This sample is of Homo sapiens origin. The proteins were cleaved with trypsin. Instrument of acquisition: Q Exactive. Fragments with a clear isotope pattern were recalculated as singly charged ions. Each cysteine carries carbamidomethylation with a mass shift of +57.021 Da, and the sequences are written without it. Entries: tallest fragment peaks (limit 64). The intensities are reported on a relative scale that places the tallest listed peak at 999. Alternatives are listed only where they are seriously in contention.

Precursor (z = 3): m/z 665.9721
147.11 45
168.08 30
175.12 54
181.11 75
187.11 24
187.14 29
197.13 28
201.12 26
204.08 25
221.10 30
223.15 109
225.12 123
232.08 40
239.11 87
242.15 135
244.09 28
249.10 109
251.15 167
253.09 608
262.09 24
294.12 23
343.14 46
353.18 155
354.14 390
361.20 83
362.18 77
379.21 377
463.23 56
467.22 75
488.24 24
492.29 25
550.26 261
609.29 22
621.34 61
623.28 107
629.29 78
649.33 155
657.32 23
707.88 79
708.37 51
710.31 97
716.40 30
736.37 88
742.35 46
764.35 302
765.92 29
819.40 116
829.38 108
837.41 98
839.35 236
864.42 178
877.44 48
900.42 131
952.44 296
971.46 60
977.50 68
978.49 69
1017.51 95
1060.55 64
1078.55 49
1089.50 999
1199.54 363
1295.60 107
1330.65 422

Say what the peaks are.
175.12 y1 +R | 463.23 y4 +SNS | 550.26 y5 +S | 649.33 y6 +V | 764.35 y7 +D | 877.44 y8 +L | 978.49 y9 +T | 232.08 b2 +AC | 629.29 b5 +LHF | 204.08 a2

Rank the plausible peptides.
ACLHFCTQTLDVSSNSR
ID confidence: 0.99

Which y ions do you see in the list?
y1, y4, y5, y6, y7, y8 and y9.

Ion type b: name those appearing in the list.
b2 and b5.

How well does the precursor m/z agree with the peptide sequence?
With a calculated m/z of 665.9719, the error comes to +0.3 ppm.